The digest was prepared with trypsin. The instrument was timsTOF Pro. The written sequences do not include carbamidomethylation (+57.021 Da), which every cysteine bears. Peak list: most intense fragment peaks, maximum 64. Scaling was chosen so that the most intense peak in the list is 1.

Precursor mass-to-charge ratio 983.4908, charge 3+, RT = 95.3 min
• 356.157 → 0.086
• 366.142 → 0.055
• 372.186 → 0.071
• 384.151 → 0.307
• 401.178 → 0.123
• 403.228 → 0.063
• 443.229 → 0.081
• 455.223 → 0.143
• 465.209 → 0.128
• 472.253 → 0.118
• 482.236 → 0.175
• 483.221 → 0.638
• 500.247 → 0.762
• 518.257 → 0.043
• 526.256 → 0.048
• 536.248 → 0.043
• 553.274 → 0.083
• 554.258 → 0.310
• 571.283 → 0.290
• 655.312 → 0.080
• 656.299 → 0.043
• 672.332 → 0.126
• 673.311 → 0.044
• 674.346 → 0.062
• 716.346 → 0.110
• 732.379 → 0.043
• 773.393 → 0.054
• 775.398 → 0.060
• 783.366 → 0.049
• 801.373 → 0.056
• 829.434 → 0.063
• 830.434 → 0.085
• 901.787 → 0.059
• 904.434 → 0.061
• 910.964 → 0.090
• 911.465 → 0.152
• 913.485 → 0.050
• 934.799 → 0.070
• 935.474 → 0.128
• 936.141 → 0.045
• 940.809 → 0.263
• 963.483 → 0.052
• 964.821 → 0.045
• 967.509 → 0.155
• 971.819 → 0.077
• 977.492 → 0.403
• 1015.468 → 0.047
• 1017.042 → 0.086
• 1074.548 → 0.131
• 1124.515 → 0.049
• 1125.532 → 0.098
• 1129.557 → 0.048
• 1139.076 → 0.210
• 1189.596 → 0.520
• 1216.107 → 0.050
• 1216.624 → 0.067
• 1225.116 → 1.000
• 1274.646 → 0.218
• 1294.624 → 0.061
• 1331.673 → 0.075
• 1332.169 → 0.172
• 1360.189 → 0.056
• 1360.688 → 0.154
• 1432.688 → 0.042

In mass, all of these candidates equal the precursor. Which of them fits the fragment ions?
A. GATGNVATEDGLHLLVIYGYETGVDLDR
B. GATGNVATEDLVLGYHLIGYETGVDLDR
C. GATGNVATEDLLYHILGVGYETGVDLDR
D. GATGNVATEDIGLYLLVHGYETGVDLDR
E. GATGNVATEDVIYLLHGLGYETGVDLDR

Choose E, GATGNVATEDVIYLLHGLGYETGVDLDR. Series b and y, matched ions: 20 for A, 21 for B, 20 for C, 20 for D and 26 for E.

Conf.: 0.99
Fragment assignments:
y22(2+)	1225.116
b6	500.247
b6-NH3	483.221
y21(2+)	1189.596
p-H2O(3+)	977.492
b7-NH3	554.258
b5-NH3	384.151
b7	571.283
y26(3+)	940.809
y23(2+)	1274.646
y20(2+)	1139.076
b6-H2O	482.236
y24(2+) 13C	1332.169
y17(2+)	967.509
y25(2+) 13C	1360.688
y16(2+) 13C	911.465
y19(2+)	1074.548
b8	672.332
b5	401.178
a6	472.253
y13(2+)	716.346
y16(2+)	910.964
y18(2+)	1017.042
b7-H2O	553.274
b8-NH3	655.312
y24(2+)	1331.673
internal-TGNV	372.186
y15(2+)	829.434
y3	403.228
y6	674.346
y12	1294.624
y8	904.434
y7	775.398
b9	801.373
y25(2+)	1360.189
b24(2+)	1216.107
y10	1124.515
b9-H2O	783.366
b22-NH3(2+)	1129.557
b11	1015.468
y4	518.257